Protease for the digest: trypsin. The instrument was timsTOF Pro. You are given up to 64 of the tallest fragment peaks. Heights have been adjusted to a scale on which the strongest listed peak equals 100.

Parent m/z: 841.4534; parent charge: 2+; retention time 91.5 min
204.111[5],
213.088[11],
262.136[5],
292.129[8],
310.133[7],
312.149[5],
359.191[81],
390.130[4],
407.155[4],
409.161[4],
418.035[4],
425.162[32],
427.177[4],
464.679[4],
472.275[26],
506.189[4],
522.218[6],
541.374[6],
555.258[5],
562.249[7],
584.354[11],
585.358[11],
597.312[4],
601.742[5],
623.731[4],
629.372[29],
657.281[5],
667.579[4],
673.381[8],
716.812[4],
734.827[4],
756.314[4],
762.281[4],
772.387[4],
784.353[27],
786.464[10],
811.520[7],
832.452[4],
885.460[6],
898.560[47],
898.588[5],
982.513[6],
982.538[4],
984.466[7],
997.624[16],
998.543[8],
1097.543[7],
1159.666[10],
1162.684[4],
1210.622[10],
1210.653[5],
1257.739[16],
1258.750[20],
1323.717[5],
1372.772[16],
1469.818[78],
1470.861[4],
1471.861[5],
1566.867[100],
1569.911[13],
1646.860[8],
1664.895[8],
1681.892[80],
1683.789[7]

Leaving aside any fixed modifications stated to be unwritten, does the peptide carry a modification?
No modifications to list.

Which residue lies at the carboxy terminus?
Lysine [K].

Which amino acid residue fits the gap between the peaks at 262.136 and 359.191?
Delta = 97.055; match: proline (P) (residue mass 97.053).

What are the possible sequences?
- DPPDPYVSLLLLPDK: confident

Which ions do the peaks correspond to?
- b_2, 213.088
- y_2, 262.136
- b_3-H2O, 292.129
- y_3, 359.191
- b_4-H2O, 407.155
- b_4, 425.162
- y_4, 472.275
- b_5, 522.218
- y_5, 585.358
- y_11^2, 629.372
- b_7, 784.353
- y_7, 811.520
- prec-H2O^2, 832.452
- y_8, 898.560
- b_9, 984.466
- y_9, 997.624
- b_10, 1097.543
- b_11, 1210.622
- y_11, 1257.739
- y_11 iso1, 1258.750
- b_12, 1323.717
- y_12, 1372.772
- y_13, 1469.818
- y_14, 1566.867
- prec, 1681.892